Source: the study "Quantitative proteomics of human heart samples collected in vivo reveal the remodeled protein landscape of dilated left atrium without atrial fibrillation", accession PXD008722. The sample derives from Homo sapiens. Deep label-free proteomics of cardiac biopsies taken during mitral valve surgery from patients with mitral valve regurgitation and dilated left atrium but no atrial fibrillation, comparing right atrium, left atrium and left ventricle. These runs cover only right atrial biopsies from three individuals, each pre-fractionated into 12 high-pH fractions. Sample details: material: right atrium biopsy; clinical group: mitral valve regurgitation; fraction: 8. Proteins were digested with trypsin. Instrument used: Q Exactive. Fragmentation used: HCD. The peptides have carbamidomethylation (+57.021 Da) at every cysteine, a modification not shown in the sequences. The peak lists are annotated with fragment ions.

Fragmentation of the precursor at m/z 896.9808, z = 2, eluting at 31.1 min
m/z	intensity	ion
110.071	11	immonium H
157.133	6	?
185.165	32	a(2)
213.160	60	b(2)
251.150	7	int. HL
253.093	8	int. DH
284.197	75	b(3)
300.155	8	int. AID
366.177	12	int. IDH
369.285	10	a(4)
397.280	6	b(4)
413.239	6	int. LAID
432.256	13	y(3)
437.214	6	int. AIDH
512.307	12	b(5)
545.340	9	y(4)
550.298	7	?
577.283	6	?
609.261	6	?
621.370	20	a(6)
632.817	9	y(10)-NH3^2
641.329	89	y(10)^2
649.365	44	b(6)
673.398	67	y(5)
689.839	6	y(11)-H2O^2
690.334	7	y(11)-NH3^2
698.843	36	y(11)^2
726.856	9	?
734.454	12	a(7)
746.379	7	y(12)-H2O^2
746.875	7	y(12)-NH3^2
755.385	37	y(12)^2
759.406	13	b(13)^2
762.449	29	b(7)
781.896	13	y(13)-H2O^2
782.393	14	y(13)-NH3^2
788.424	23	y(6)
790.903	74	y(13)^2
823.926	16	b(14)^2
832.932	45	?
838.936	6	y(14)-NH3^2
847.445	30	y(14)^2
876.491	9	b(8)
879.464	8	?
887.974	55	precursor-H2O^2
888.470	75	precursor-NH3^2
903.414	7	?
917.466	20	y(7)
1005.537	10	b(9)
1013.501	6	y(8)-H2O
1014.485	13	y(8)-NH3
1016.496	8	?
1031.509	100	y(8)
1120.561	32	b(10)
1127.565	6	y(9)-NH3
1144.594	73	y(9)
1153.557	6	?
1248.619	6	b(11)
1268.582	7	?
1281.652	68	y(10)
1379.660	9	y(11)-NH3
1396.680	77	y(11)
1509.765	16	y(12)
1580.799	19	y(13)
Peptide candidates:
* VLAIDHLNEDQLREK: 99%
PTMs: none
Elemental formula: C77H129N23O26
Theoretical neutral mass: 1791.9479 Da
Mass error: -0.5 ppm
Matched intensity: 93%
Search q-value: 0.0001
Protein: Troponin T, cardiac muscle (TNNT2, P45379)
Protein's organism: Homo sapiens
Observed mass: 1791.947 Da
Order taken from the database: none